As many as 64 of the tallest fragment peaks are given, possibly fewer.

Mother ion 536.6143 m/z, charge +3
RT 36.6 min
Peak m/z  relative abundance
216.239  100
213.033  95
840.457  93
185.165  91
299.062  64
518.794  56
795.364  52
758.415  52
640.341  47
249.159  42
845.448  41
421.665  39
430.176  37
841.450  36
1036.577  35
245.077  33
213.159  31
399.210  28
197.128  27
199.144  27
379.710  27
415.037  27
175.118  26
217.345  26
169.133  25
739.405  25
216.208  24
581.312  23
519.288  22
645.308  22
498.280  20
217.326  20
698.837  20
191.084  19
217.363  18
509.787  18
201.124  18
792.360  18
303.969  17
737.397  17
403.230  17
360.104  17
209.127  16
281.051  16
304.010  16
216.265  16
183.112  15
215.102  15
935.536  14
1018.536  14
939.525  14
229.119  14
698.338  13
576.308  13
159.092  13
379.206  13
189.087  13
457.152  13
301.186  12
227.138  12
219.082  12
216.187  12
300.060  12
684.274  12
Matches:
#1 IVDEDPVTVTHTGPK - 0.99
PTMs: none
Molecular formula: C70H114N18O25
Theoretical neutral mass: 1606.8203 Da
Precursor mass error: +0.5 ppm
Explained intensity: 28%
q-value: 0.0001
Organism: Danio rerio
Neutral mass: 1606.821 Da
Peak identities: {"185.165": "a2", "213.159": "b2", "227.138": "y2-NH3", "301.186": "y3", "360.104": "int DED", "509.787": "y10-H2O^2", "518.794": "y10^2", "576.308": "y11^2", "640.341": "y6", "698.338": "y13^2", "698.837": "y13^2 13C", "739.405": "y7", "840.457": "y8", "939.525": "y9", "1036.577": "y10"}

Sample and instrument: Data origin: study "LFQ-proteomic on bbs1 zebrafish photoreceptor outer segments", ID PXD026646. Species: Danio rerio. The sample: material: photoreceptor outer segments (retina); genotype: bbs1 knockout; time: adult, 5 months; extract: sucrose gradient enriched outer segments. For digestion, trypsin was used. Mass spectrometer Q Exactive HF, fragmentation HCD.